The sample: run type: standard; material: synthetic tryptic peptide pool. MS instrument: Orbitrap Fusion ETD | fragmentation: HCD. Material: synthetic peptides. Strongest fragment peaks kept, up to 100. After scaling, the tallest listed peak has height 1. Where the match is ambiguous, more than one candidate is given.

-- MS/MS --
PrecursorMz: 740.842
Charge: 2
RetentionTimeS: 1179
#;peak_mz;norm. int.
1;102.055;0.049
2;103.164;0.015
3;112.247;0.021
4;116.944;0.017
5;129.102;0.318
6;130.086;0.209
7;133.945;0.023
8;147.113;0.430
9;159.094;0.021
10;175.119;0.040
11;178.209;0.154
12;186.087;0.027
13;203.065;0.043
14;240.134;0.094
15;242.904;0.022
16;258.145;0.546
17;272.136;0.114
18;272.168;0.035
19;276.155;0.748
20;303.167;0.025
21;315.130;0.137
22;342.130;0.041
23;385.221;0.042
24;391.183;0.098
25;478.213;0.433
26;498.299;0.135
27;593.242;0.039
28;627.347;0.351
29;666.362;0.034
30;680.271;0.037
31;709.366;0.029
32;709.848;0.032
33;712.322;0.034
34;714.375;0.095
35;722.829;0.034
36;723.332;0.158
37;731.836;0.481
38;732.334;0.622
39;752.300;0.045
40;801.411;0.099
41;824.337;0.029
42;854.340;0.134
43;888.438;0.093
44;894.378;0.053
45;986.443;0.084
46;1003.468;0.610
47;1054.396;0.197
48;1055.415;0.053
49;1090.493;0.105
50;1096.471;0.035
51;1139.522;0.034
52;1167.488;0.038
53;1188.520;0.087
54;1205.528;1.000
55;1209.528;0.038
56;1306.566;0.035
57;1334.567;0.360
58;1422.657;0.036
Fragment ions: 1205.528 is b11, 276.155 is y2, 732.334 is parent-NH3 2+, 1003.468 is b9, 258.145 is y2-H2O, 731.836 is parent-H2O 2+, 478.213 is y4, 147.113 is y1, 1334.567 is b12, 627.347 is b5, 129.102 is y1-H2O, 130.086 is y1-NH3, 498.299 is b4, 854.340 is y8, 272.136 is b2, 1090.493 is b10, 801.411 is b7, 391.183 is y3, 714.375 is b6, 888.438 is b8, 986.443 is b9-NH3, 102.055 is immonium E, 203.065 is int SD, 385.221 is b3, 593.242 is y5, 680.271 is y6, 1306.566 is y12-H2O, 1096.471 is y10
Peptide: RDLLESSSDSDEK
Conf.: very high, 99%
Lower-ranked matches: none found
Modifications: none | Chemical formula: C58H97N17O28 | Calculated monoisotopic mass: 1479.6689 Da | Backbone bonds with an ion: 11 of 12 | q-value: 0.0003 | Neutral mass: 1479.669 Da | Termini: one end was not made by the enzyme